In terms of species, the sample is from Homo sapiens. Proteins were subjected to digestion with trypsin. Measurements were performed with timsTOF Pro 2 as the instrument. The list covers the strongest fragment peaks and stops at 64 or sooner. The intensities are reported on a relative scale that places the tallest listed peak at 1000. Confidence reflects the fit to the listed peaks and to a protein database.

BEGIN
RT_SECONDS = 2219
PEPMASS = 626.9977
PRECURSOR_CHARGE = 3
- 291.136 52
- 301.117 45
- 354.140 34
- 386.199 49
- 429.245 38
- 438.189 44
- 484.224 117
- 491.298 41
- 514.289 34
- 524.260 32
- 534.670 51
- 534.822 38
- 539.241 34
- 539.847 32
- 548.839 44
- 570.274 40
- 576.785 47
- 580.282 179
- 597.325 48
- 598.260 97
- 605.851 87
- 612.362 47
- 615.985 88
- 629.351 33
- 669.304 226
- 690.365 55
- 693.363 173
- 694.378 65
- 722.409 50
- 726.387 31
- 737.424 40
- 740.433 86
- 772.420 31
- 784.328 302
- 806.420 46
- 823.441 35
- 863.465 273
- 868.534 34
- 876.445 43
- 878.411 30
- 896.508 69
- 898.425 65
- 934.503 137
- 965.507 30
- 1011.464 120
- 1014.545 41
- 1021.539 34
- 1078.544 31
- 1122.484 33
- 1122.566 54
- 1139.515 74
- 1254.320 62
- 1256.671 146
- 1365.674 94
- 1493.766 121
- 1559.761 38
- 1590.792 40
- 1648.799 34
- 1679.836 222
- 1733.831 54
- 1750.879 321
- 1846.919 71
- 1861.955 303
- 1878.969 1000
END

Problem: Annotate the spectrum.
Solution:
- 484.224: y4
- 598.260: y5 +N
- 669.304: y6 +A
- 784.328: y7 +D
- 1011.464: y9 +NL
- 1139.515: y10 +Q
- 570.274: y10++
- 1365.674: y12 +LI
- 1493.766: y13 +K
- 1679.836: y15 +AD
- 1750.879: y16 +A
- 386.199: b4
- 514.289: b5 +K
- 868.534: b8 +LIQ
- 605.851: b11++ +NLD
- 1122.484: y10-NH3
- 1590.792: y14-H2O
- 1733.831: y16-NH3
- 597.325: b11-NH3++
- 1878.969: p

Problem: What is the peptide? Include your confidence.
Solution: KAADKLIQNLDANHDGR
Match confidence: firm
Other candidates: none

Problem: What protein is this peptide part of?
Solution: Protein S100-A16 (S100A16, Q96FQ6), residues 57 to 73.